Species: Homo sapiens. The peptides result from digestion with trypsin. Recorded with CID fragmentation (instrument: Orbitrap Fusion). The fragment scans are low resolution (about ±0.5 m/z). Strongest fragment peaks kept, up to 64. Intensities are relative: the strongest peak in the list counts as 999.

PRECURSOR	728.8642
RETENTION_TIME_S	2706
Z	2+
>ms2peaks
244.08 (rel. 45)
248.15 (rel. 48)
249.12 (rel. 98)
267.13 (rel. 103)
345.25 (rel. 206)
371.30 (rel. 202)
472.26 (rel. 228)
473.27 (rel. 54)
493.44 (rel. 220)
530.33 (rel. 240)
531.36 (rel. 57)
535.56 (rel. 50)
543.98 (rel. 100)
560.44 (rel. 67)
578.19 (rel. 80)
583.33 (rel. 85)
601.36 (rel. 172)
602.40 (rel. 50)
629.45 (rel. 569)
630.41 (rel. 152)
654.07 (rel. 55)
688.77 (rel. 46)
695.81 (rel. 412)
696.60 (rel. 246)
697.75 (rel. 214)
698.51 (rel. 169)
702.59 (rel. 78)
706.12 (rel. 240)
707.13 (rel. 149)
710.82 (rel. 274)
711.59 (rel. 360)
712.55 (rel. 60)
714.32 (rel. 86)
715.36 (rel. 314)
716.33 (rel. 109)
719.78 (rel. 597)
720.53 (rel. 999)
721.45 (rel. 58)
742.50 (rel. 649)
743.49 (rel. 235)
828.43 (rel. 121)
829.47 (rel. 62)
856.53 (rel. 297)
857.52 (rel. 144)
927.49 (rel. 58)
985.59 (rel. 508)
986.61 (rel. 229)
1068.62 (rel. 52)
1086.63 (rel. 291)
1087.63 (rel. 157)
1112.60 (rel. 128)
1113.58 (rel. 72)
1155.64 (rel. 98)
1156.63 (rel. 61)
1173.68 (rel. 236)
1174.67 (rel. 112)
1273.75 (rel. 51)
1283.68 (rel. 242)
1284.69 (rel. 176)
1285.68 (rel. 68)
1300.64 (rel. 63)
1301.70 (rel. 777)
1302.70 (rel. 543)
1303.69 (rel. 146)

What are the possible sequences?
1) [+229.1629]-DGQVINETSQH (firm, 99%)

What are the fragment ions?
y3: 371.30
y4: 472.26
y5: 601.36
y6: 715.36
y7: 828.43
y8: 927.49
y10: 1112.60
b1: 345.25
b3: 530.33
b4: 629.45
b5: 742.50
b6: 856.53
b7: 985.59
b8: 1086.63
b9: 1173.68
b10: 1301.70
y2-NH3: 267.13
y5-H2O: 583.33
b8-H2O: 1068.62
b9-H2O: 1155.64
b10-H2O: 1283.68
a10: 1273.75
prec-H2O^2: 719.78
y4 isotope: 473.27
b3 isotope: 531.36
y5 isotope: 602.40
b4 isotope: 630.41
y6 isotope: 716.33
b5 isotope: 743.49
y7 isotope: 829.47
b6 isotope: 857.52
b7 isotope: 986.61
b8 isotope: 1087.63
y10 isotope: 1113.58
b9 isotope: 1174.67
b10 isotope: 1302.70